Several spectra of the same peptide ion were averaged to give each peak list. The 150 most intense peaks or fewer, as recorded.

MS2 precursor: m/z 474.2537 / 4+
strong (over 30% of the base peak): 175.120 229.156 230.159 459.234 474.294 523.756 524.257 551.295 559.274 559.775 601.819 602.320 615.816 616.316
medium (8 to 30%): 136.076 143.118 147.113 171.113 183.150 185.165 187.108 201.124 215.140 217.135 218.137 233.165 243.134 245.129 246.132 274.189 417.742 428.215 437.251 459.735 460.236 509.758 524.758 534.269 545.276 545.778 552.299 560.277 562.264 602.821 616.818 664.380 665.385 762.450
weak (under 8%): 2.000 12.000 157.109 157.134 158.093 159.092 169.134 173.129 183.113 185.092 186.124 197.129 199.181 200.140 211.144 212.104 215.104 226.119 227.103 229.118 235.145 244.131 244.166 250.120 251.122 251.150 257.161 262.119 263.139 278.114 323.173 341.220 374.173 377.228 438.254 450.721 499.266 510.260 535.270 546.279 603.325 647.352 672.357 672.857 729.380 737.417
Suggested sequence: RIGGDRFDEAIINYVR (confident)
Modifications: none
Calculated mass: 1892.9857 Da
Bond coverage: 9 of 15
Protein match: Cell shape-determining protein MreB (mreB, P0A9X4)
Location: 188-203
Species: Escherichia coli
Stretches of unproven order: R1-D5, R6-D8
Annotation:
imm Y 136.08
internal IG-CO 143.12
y1-H2O 157.11
y1-NH3 158.09
internal IG 171.11
y1 175.12
internal YV-CO 235.15
internal NY-CO 250.12
y2-NH3 257.16
internal YV 263.14
y2 274.19
internal NY 278.11
internal IIN 341.22
y3 437.25
y3 13C 438.25
b8-NH3++ 450.72
b8++ 459.23
b8++ 13C 459.74
b8++ 13C2 460.24
b5 499.27
b9++ 523.76
b9++ 13C 524.26
b9++ 13C2 524.76
y4-NH3 534.27
y4-NH3 13C 535.27
y4 551.30
y4 13C 552.30
b10++ 559.27
b10++ 13C 559.78
b10++ 13C2 560.28
b11++ 615.82
b11++ 13C 616.32
b11++ 13C2 616.82
y5-NH3 647.35
y5 664.38
y5 13C 665.39
b12++ 672.36
b12++ 13C 672.86
b13++ 729.38

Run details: Material from Escherichia coli was analysed. The method of fragmentation was HCD.